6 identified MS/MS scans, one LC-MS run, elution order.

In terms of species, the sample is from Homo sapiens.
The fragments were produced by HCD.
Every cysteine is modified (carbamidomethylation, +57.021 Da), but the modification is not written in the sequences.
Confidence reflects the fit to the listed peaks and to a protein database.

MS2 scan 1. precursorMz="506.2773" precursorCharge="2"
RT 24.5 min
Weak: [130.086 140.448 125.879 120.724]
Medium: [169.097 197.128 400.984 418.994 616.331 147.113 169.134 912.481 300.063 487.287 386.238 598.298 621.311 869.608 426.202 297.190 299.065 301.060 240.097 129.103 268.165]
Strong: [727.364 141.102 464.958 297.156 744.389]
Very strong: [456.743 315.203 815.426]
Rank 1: VPAQETAPAK, almost certain, 99%
Bonds covered: 8 of 9
Residues whose order the peaks leave open: P8-A9
Fragment assignments: [(129.103, "y1-H2O"), (130.086, "y1-NH3"), (141.102, "PA-CO internal"), (147.113, "y1"), (169.097, "PA internal"), (169.134, "a2"), (197.128, "b2"), (268.165, "b3"), (297.156, "PAQ internal"), (297.190, "y3-H2O"), (315.203, "y3"), (386.238, "y4"), (456.743, "y9^2+"), (487.287, "y5"), (616.331, "y6"), (727.364, "y7-NH3"), (744.389, "y7"), (815.426, "y8"), (912.481, "y9")]

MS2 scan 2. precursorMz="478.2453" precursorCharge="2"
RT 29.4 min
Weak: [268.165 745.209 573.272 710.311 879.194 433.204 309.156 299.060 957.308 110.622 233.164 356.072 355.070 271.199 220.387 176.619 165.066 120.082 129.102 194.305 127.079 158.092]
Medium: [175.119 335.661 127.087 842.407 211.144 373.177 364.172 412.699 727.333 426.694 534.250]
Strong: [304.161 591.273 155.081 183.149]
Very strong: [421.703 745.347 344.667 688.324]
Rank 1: LPGPGTEER, almost certain, 99%
Bonds covered: 8 of 8
Residues whose order the peaks leave open: none
Fragment assignments: [(127.087, "PG-CO internal"), (155.081, "PG internal"), (158.092, "y1-NH3"), (175.119, "y1"), (183.149, "a2"), (211.144, "b2"), (268.165, "b3"), (304.161, "y2"), (309.156, "PGPG internal"), (335.661, "y6-H2O^2+"), (344.667, "y6^2+"), (364.172, "y7-H2O^2+"), (373.177, "y7^2+"), (412.699, "y8-H2O^2+"), (421.703, "y8^2+"), (433.204, "y3"), (534.250, "y4"), (591.273, "y5"), (688.324, "y6"), (727.333, "y7-H2O"), (745.347, "y7"), (842.407, "y8")]

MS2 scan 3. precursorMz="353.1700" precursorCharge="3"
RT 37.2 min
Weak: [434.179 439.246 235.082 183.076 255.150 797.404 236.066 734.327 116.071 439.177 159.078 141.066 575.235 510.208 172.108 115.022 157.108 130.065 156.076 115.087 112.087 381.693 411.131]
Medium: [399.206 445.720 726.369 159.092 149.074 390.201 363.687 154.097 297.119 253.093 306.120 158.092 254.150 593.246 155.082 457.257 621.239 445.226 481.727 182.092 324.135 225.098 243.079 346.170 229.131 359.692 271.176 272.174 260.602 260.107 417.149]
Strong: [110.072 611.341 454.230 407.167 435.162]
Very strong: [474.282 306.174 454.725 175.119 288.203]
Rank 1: MQADHWLR as its M+1 isotope, highly likely, 90%
Bonds covered: 6 of 7
Residues whose order the peaks leave open: M1-Q2
Fragment assignments: [(110.072, "imm. H"), (112.087, "imm. R-NH3"), (157.108, "y1-H2O"), (158.092, "y1-NH3"), (159.092, "imm. W"), (175.119, "y1"), (225.098, "DH-CO internal"), (229.131, "y3-NH3^2+"), (243.079, "b2-NH3"), (253.093, "DH internal"), (260.107, "b2"), (271.176, "y2-NH3"), (288.203, "y2"), (306.174, "y4^2+"), (363.687, "y5^2+"), (390.201, "y6-H2O^2+"), (399.206, "y6^2+"), (454.230, "y7-H2O^2+"), (454.725, "y7-NH3^2+"), (457.257, "y3-NH3"), (474.282, "y3"), (510.208, "ADHW internal"), (611.341, "y4"), (726.369, "y5"), (797.404, "y6")]

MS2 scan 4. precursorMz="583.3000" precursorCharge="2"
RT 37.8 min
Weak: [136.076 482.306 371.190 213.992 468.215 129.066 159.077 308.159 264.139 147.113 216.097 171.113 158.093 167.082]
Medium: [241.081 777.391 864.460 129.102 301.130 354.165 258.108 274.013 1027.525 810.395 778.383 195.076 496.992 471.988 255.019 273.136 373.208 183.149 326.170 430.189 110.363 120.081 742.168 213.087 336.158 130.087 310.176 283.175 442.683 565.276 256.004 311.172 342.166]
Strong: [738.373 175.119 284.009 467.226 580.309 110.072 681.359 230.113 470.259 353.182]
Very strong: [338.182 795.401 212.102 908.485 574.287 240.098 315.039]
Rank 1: QELGGTLEYR, highly likely, 90%
Bonds covered: 8 of 9
Residues whose order the peaks leave open: Q1-E2
Fragment assignments: [(136.076, "imm. Y"), (158.093, "y1-NH3"), (159.077, "GT internal"), (171.113, "LG internal"), (175.119, "y1"), (216.097, "GGT internal"), (230.113, "a2"), (240.098, "b2-H2O"), (241.081, "b2-NH3"), (258.108, "b2"), (338.182, "y2"), (353.182, "b3-H2O"), (354.165, "b3-NH3"), (371.190, "b3"), (467.226, "y3"), (468.215, "b5-NH3"), (574.287, "parent-H2O^2+"), (580.309, "y4"), (681.359, "y5"), (738.373, "y6"), (777.391, "y7-H2O"), (778.383, "y7-NH3"), (795.401, "y7"), (810.395, "b8-H2O"), (908.485, "y8")]

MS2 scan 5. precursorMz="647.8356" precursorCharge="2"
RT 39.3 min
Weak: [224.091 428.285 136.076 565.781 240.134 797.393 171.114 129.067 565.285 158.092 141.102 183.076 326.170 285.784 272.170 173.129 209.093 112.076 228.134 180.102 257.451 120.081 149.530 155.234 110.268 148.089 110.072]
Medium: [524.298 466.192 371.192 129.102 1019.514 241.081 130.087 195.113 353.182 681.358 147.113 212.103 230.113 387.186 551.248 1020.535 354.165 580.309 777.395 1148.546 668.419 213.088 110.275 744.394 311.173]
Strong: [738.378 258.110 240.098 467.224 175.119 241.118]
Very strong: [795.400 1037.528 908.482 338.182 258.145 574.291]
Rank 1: TRELGGTLEYR, highly likely, 90% or EKELGNDAYKK, less likely, 5%
Bonds covered: 9 of 10
Residues whose order the peaks leave open: T1-R2
Fragment assignments (top candidate): [(136.076, "imm. Y"), (158.092, "y1-NH3"), (171.114, "LG internal"), (175.119, "y1"), (228.134, "LGG internal"), (338.182, "y2"), (467.224, "y3"), (580.309, "y4"), (681.358, "y5"), (738.378, "y6"), (777.395, "y7-H2O"), (795.400, "y7"), (908.482, "y8"), (1019.514, "y9-H2O"), (1037.528, "y9")]

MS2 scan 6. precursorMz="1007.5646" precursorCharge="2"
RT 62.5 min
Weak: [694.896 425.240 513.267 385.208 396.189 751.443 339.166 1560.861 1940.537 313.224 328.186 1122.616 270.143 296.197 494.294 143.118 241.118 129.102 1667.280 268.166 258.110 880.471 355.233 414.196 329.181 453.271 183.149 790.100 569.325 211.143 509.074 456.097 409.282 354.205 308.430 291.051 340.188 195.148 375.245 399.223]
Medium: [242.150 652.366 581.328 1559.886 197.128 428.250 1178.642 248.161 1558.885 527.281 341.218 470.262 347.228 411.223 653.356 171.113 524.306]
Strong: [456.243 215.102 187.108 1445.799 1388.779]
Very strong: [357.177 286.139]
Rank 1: DVAAVLGPLGLQEVASFVTK, almost certain, 99%
Bonds covered: 13 of 19
Residues whose order the peaks leave open: D1-V2, P8-L9, G10-Q12, E13-V14, T19-K20
Fragment assignments: [(129.102, "y1-H2O"), (143.118, "VA-CO internal"), (171.113, "VA internal"), (183.149, "PL-CO internal"), (187.108, "a2"), (211.143, "PL internal"), (215.102, "b2"), (242.150, "LQ internal"), (248.161, "y2"), (258.110, "QE internal"), (268.166, "LGP internal"), (286.139, "b3"), (329.181, "a4"), (339.166, "b4-H2O"), (341.218, "VAAV internal"), (347.228, "y3"), (355.233, "AAVL internal"), (357.177, "b4"), (428.250, "a5"), (456.243, "b5"), (470.262, "LQEV internal"), (494.294, "y4"), (569.325, "b6"), (581.328, "y5"), (652.366, "y6"), (694.896, "y13^2+"), (880.471, "y8"), (1178.642, "y11"), (1388.779, "y13"), (1445.799, "y14"), (1558.885, "y15"), (1559.886, "y15 isotope")]